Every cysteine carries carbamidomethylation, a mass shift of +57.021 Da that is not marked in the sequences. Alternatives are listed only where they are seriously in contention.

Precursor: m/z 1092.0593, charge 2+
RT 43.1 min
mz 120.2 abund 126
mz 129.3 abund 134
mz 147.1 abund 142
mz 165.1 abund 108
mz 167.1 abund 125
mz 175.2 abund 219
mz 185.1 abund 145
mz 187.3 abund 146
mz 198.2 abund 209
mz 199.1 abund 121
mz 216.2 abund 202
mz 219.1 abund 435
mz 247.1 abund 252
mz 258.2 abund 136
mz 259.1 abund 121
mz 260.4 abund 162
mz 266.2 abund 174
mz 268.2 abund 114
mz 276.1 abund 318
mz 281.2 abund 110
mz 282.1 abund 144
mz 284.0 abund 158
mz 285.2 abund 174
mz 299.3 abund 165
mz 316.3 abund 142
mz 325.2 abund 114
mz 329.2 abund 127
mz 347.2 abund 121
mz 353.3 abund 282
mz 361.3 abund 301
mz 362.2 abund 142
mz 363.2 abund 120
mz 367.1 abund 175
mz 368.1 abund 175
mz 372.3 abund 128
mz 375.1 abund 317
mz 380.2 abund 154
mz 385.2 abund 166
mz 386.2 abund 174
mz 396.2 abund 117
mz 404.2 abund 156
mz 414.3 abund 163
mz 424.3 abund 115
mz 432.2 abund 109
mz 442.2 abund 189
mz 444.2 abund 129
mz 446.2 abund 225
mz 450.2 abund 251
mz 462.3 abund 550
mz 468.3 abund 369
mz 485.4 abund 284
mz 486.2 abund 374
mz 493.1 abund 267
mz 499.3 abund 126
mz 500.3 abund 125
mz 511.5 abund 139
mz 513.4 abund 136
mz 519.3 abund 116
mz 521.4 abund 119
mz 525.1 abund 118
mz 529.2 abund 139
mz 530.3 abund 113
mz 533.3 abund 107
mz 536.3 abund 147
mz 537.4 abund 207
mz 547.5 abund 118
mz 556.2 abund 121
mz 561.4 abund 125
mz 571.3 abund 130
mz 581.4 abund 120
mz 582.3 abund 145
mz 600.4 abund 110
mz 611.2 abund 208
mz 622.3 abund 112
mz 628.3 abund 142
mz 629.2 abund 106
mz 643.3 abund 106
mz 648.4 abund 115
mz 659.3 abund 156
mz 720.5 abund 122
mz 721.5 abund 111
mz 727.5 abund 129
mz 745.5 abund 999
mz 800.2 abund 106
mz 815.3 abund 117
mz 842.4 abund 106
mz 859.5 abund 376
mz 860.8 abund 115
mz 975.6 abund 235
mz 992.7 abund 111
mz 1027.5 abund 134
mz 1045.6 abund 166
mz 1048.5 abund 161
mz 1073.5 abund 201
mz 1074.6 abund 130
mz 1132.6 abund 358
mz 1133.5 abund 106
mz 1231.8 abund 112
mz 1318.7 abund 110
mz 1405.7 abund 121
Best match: VFQSSQTSSVSSVNPSVTTIK (0.99)
Modified residues: none; Chemical formula: C93H155N25O35; Theoretical neutral mass: 2182.1117 Da; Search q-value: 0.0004; Protein match: Golgin subfamily A member 5 (GOLGA5, Q8TBA6); Protein positions: 149-169; Precursor neutral mass: 2182.104 Da; Termini: one end was not made by the enzyme; Order taken from the database: V1-F2, S4-T7, S12-V13, T19-I20
Assigned peaks: 120.2 [imm F], 147.1 [y1+], 219.1 [a2+], 247.1 [b2+], 347.2 [a3+], 361.3 [y3+], 375.1 [b3+], 444.2 [b4-H2O+], 462.3 [y4+], 561.4 [y5+], 648.4 [y6+], 659.3 [b6-H2O+], 727.5 [y7-H2O+], 745.5 [y7+], 842.4 [y8-NH3+], 859.5 [y8+], 1045.6 [y10+], 1132.6 [y11+], 1133.5 [y11+ iso1], 1231.8 [y12+], 1318.7 [y13+], 1405.7 [y14+]

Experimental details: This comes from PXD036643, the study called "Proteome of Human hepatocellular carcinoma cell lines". The sample originates from Homo sapiens. Digestion: trypsin. Mass spectrometer Q Exactive HF, fragmentation HCD. MS2 resolution: low (0.5 m/z tolerance).